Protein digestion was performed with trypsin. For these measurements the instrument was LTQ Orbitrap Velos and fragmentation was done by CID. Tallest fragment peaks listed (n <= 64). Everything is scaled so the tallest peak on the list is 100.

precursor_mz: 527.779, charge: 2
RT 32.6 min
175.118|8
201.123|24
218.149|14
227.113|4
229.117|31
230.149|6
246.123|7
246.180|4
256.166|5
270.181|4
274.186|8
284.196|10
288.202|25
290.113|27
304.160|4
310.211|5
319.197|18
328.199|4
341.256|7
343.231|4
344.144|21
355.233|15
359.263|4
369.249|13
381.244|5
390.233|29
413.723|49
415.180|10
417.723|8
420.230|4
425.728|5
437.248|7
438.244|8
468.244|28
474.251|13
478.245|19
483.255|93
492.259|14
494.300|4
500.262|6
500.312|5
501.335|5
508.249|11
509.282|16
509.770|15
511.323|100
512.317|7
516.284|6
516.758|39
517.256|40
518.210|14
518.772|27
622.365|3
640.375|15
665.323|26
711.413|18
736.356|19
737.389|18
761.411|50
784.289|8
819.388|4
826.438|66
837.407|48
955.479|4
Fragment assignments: {"a2": 201.123, "y2": 218.149, "b2": 229.117, "TK internal": 230.149, "y3": 319.197, "b3": 344.144, "y4": 390.233, "y8(2+)": 413.723, "b4": 415.180, "HATK internal": 438.244, "b9-H2O(2+)": 474.251, "y9(2+)": 478.245, "b9(2+)": 483.255, "y5-H2O": 509.282, "precursor-H2O(2+)": 518.772, "y6-H2O": 622.365, "y6": 640.375, "b6": 665.323, "y7": 711.413, "b7": 736.356, "y8": 826.438, "b8": 837.407, "y9": 955.479}
Ranked matches: {"VEDALHATKA": "almost certain"}
PTMs: none
Share of listed intensity explained: 51%
Cleavages seen: 8 of 9
Order not fixed by the main ion series: L5-H6